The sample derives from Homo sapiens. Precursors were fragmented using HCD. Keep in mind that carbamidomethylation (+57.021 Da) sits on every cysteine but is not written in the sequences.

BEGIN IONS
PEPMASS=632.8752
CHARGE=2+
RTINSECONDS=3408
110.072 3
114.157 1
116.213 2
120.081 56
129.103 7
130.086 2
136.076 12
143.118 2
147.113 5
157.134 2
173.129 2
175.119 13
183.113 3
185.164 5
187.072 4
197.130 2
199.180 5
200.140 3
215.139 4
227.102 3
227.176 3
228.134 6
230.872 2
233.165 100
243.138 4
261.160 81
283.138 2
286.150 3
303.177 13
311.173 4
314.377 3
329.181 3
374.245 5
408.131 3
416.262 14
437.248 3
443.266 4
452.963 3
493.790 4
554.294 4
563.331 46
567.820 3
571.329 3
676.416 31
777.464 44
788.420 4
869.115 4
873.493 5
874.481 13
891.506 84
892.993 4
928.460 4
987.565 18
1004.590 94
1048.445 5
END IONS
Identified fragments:
ion	m/z
y1	175.119
y2	303.177
y3	416.262
y4	563.331
y5	676.416
y6	777.464
y7	891.506
y8	1004.590
b2	261.160
b3	374.245
y2-NH3	286.150
y7-H2O	873.493
y7-NH3	874.481
y7-H2O^2+	437.248
y8-NH3	987.565
y8-H2O^2+	493.790
y9-NH3^2+	567.820
b5-H2O	571.329
a2	233.165
TL-H2O internal	197.130
LN-CO internal	200.140
TL internal	215.139
LN internal	228.134
LNT-H2O internal	311.173
LNT internal	329.181
imm(F)	120.081
Interpretation: LFLNTLFIQR
How sure: 0.99
Mods: none
Order not shown by the fragments: L1-F2